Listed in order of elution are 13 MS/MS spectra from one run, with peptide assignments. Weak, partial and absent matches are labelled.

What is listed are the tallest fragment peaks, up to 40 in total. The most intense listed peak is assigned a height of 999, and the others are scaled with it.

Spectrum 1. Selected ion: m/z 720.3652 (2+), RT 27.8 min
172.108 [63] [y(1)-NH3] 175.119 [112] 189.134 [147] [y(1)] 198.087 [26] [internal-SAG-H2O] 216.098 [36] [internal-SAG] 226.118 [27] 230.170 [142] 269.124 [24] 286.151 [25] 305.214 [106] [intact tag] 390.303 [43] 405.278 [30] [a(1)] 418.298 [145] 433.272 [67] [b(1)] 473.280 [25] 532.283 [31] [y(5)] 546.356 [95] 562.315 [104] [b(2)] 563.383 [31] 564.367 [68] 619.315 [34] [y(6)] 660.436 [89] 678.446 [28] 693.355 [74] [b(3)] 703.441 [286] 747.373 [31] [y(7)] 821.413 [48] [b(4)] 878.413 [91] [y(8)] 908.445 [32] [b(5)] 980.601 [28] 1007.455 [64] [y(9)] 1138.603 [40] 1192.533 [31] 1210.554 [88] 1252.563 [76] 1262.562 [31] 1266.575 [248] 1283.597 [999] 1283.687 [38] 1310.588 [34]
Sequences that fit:
#1 [TMTpro]-QEMQSAGSQR[Methyl], probability 0.85

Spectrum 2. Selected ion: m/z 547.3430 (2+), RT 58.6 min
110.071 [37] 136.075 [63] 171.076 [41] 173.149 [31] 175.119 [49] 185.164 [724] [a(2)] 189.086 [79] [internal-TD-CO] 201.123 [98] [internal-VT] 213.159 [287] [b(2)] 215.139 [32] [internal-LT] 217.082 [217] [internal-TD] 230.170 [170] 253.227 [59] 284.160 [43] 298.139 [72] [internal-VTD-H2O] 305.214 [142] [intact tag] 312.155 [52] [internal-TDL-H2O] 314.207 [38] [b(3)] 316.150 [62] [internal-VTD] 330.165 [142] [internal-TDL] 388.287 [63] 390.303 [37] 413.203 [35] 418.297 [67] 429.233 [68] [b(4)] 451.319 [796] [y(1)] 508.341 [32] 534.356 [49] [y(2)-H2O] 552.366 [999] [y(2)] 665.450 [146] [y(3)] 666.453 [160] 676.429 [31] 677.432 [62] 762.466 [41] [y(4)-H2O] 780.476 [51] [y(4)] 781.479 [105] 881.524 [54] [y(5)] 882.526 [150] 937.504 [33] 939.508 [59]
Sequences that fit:
#1 LVTDLTK[TMTpro], probability 0.98

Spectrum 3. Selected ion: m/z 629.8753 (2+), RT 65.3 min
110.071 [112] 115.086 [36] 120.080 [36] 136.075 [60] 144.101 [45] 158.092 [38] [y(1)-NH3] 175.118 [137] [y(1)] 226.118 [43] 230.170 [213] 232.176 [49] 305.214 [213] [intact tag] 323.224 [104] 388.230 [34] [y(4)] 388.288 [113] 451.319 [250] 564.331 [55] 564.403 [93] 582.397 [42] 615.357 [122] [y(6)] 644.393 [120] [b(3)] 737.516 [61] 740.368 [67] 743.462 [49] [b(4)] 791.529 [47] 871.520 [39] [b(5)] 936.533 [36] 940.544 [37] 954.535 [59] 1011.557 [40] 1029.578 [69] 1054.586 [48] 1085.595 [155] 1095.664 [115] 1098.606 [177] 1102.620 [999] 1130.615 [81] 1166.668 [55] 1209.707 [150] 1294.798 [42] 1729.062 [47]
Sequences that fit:
#1 [TMTpro]-PIEVQVGGR, probability 0.70

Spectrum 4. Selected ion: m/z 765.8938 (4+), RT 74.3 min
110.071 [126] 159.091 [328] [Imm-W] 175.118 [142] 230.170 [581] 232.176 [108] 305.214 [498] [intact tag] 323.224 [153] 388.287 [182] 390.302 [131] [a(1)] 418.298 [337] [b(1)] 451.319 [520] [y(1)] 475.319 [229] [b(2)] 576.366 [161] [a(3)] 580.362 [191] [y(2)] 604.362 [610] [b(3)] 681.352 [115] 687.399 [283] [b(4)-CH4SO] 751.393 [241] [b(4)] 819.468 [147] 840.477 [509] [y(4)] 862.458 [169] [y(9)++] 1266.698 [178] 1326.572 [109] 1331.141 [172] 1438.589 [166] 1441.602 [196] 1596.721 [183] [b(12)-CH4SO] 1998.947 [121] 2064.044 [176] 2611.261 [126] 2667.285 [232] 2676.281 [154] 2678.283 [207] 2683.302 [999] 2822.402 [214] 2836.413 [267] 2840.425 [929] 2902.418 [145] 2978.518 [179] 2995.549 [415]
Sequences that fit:
#1 [TMTpro]-LGEM[Oxidation]WNNTAADDK[TMTpro]QPYEK[TMTpro], carrying a sodium ion in place of a proton (+21.982 Da) at an undetermined site, probability 0.40

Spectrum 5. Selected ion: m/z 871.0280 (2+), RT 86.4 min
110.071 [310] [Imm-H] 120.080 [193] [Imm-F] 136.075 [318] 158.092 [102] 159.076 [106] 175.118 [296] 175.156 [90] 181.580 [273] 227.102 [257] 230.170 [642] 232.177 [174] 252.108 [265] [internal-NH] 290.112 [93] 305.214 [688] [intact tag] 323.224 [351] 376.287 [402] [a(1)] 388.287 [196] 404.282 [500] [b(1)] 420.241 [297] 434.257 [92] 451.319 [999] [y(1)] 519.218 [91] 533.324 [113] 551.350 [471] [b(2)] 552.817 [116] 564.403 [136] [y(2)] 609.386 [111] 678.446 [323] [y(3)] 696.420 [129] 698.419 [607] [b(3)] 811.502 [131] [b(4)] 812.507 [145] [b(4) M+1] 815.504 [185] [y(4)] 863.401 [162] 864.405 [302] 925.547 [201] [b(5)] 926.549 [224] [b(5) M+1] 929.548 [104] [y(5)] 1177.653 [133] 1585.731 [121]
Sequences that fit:
#1 [TMTpro]-VFFINHNIK[TMTpro] isolated at M+1, probability 0.99

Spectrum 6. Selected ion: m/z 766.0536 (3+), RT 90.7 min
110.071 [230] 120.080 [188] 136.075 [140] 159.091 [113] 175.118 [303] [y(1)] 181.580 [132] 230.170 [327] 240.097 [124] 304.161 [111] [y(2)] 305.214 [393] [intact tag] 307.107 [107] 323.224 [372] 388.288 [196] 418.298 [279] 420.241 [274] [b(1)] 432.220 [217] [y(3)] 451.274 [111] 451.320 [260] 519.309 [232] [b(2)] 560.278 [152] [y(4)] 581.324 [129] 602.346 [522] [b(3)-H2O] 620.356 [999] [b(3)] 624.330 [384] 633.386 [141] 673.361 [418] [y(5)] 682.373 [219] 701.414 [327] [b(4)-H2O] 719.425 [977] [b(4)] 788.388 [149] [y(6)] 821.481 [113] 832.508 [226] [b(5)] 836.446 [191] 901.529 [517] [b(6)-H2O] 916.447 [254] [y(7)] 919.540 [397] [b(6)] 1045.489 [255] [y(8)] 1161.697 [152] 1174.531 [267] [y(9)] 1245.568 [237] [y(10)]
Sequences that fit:
#1 [TMTpro]-DVTVLSMAEEQDLQQER isolated at M+1, probability 0.99

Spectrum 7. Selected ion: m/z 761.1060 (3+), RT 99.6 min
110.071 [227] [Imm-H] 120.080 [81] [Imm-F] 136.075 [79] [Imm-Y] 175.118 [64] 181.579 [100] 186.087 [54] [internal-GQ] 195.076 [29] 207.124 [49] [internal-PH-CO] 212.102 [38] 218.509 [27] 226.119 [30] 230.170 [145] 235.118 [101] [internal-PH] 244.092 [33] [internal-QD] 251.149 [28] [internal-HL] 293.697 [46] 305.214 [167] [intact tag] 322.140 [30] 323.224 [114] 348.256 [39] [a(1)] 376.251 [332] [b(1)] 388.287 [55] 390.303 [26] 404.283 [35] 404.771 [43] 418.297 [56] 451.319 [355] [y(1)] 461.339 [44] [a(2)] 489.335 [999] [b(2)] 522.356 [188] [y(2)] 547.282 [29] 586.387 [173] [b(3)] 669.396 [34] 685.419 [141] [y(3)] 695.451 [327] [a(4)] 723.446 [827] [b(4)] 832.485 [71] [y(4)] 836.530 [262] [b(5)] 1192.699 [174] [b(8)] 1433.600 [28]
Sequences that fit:
#1 [TMTpro]-ALPHLIQDAGQFYAK[TMTpro] isolated at M+1, probability 0.99

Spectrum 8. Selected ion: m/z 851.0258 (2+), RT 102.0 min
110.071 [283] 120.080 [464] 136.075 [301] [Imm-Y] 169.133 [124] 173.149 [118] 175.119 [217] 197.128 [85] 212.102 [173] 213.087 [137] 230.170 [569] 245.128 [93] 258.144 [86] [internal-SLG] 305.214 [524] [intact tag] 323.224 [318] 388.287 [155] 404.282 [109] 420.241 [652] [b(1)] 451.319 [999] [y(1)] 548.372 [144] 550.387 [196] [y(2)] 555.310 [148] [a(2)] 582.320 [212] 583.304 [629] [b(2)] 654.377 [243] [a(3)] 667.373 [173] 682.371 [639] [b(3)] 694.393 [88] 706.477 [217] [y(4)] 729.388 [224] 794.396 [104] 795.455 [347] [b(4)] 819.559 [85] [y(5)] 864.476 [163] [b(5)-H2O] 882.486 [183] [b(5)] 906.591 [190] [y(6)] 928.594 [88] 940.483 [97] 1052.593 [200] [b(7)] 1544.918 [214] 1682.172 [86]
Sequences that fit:
#1 [TMTpro]-DYVISLGVVK[TMTpro], probability 0.99

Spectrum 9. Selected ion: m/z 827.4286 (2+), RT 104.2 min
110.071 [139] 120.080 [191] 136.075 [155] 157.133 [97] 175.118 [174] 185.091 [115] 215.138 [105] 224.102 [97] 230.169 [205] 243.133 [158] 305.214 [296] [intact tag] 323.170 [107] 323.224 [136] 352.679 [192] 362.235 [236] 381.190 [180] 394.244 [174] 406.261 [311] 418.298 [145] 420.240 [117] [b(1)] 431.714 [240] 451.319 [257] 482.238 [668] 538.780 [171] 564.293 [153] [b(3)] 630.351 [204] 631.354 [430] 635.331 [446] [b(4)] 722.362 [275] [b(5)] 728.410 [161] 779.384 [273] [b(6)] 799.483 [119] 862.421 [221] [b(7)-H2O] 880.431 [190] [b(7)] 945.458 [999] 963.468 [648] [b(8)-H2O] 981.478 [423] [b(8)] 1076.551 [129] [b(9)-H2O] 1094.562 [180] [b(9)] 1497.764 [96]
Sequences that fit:
#1 [TMTpro]-DGSASGTTLLEALD, probability 0.99

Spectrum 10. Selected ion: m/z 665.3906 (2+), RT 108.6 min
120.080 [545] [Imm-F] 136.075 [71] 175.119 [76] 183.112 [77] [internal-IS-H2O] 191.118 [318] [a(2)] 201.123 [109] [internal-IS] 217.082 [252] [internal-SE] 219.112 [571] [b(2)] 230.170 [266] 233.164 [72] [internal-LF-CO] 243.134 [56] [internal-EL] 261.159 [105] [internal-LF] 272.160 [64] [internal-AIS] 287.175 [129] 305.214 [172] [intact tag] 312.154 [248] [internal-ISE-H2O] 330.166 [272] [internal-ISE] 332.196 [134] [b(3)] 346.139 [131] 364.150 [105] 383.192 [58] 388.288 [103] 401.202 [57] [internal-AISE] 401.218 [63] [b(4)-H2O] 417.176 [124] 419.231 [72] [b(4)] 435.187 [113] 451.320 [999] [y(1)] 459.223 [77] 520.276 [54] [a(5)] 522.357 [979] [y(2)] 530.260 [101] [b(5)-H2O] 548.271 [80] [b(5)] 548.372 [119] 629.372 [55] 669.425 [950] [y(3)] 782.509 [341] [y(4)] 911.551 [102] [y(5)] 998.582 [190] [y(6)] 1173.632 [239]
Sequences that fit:
#1 FAISELFAK[TMTpro], probability 0.99

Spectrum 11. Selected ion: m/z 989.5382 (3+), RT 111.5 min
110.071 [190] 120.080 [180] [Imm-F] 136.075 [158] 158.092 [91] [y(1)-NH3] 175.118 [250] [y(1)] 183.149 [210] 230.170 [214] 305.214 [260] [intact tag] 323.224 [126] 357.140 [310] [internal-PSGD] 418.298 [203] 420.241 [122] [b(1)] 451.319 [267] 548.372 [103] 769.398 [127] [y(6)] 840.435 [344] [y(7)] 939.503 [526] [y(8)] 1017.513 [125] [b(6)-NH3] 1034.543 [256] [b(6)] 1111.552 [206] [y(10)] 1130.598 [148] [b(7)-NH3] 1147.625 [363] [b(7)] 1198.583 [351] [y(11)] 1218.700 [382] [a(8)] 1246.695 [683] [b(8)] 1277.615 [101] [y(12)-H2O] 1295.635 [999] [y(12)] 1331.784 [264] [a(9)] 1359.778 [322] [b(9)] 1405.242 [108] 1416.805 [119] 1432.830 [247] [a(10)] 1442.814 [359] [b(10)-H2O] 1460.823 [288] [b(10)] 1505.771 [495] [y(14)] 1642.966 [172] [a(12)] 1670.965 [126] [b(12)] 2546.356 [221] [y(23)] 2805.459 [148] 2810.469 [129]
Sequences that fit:
#1 [TMTpro]-DSLREELVITPLPSGDVAATFQFR isolated at M+1, probability 0.99

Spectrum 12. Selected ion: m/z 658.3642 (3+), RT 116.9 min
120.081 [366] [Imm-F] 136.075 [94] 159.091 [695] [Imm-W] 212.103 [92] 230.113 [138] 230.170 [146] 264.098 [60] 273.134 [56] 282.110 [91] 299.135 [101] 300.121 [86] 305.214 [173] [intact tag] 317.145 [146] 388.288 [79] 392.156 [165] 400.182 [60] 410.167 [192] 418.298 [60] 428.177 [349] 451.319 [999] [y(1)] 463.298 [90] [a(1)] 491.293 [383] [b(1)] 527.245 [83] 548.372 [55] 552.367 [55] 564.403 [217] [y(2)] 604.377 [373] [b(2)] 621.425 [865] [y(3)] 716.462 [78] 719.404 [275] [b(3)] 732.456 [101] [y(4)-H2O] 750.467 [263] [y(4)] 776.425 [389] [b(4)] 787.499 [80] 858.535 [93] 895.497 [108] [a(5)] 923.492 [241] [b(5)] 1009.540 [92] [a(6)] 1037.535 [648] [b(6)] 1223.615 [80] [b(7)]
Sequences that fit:
#1 [TMTpro]-WLN[Deamidated]GFNWEGLK[TMTpro], probability 0.99

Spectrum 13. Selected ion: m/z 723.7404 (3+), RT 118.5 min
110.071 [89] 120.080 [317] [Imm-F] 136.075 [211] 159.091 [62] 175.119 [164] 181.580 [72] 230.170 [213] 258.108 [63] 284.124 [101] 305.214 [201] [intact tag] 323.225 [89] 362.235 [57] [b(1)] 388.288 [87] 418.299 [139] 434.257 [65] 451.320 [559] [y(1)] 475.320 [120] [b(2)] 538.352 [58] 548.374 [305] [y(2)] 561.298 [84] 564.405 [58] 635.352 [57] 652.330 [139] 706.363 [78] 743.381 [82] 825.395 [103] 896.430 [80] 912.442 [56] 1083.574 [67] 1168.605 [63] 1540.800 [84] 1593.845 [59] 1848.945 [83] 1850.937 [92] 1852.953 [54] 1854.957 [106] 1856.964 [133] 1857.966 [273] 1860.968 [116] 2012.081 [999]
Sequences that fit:
#1 [TMTpro]-GLLEESSFATLFPK[TMTpro] + a sodium ion in place of a proton (+21.982 Da) (site open), probability 0.25
#2 [TMTpro]-GPLSEEALMELFPK[TMTpro], probability 0.15

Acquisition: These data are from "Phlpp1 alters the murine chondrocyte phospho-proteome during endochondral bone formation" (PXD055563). The analysed material came from Mus musculus. The proteins underwent trypsin digestion. The instrument was Orbitrap Fusion Lumos.